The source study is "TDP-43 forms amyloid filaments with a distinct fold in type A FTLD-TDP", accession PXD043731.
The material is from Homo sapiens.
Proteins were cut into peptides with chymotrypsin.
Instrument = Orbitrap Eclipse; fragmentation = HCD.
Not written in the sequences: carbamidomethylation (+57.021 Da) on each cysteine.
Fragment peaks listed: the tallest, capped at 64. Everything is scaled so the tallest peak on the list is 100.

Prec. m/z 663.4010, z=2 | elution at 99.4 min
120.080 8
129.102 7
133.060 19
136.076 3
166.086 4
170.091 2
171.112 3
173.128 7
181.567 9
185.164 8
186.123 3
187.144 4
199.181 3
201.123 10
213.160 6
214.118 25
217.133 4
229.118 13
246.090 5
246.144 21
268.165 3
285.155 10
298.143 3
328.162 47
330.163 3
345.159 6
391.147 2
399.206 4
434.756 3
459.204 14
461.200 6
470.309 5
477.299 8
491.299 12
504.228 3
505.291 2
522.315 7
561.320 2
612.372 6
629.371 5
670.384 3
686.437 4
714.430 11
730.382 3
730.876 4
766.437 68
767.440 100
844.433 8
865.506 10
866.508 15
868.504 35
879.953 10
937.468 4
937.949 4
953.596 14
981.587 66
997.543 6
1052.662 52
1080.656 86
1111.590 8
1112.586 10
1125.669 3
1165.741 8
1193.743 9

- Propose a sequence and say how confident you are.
  TVIRPFPGLVIN [confident]

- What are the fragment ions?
  1080.656 (b10), 981.587 (b9), 1052.662 (a10), 868.504 (b8), 246.144 (y2), 133.060 (y1), 953.596 (a9), 229.118 (y2-17), 491.299 (b9^2), 714.430 (b6), 201.123 (b2), 1193.743 (b11), 120.080 (imm F), 1165.741 (a11), 173.128 (a2), 612.372 (y6), 470.309 (b4), 686.437 (a6), 434.756 (b8^2), 1125.669 (y10), 268.165 (PGL internal)

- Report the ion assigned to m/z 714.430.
  The ion observed at m/z 714.430 is b6. It represents the first 6 residues (TVIRPF), charge 1+.

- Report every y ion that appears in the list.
  y1, y2, y6 and y10.

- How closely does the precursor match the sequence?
  Error +0.6 ppm vs. calculated m/z 663.4006.